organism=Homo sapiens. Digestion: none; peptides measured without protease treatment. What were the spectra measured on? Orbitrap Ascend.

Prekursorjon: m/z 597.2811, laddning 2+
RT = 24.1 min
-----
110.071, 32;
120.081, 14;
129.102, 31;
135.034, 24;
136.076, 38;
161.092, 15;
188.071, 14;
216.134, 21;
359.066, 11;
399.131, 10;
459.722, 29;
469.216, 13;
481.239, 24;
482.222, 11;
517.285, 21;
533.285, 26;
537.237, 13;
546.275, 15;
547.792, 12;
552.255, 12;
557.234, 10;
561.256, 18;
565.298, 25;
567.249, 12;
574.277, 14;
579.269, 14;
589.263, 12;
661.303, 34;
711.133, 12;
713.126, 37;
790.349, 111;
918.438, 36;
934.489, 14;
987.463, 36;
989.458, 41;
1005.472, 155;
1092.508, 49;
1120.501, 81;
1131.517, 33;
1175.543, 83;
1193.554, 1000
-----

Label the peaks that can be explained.
y4 = 546.275; y5 = 661.303; y6 = 790.349; y8 = 1005.472; y9 = 1092.508; b8 = 918.438; b8++ = 459.722; b9 = 989.458; y8-H2O = 987.463; a2 = 161.092; precursor = 1193.554

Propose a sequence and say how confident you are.
TSSKEDRNAW (99%)

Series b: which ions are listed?
b8 and b9.